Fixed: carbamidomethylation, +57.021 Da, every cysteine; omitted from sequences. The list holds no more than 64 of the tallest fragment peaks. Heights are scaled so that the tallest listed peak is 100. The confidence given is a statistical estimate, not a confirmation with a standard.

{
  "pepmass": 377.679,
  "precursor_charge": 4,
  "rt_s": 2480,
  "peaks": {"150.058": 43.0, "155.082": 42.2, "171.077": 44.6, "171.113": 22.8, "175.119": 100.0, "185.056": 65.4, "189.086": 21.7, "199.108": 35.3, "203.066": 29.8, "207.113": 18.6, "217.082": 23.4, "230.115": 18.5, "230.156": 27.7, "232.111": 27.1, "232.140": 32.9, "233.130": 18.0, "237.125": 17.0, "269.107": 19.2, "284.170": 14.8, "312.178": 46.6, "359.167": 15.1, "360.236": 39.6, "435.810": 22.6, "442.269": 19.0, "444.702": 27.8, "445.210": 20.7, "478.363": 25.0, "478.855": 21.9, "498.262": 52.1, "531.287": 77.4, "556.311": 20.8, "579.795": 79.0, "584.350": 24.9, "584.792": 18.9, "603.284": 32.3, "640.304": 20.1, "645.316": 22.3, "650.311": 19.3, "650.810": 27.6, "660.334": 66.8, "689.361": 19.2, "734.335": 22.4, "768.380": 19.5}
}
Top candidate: AM[Oxidation]MYARPDLMHR (confidence 70%); else AMM[Oxidation]YARPDLMHR (confidence 25%)
The site of the modification is ambiguous.
Source protein: Uroporphyrinogen decarboxylase (hemE, Q1LHL3)
Protein positions: 172-183
Protein's organism: Cupriavidus metallidurans
Observed mass: 1506.687 Da
Marked peaks under the best match: b2-CH4SO+ 155.082; y1+ 175.119; y2+ 312.178; y8++ 498.262; y9++ 579.795; y10++ 645.316; y6+ 768.380

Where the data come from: Sample from Cupriavidus metallidurans CH34. Sample details: medium: Tris-buffered mineral salt medium with sodium gluconate. Enzyme used for proteolysis: trypsin. Mass spectrometer: Orbitrap Exploris 480. Fragmentation method: HCD.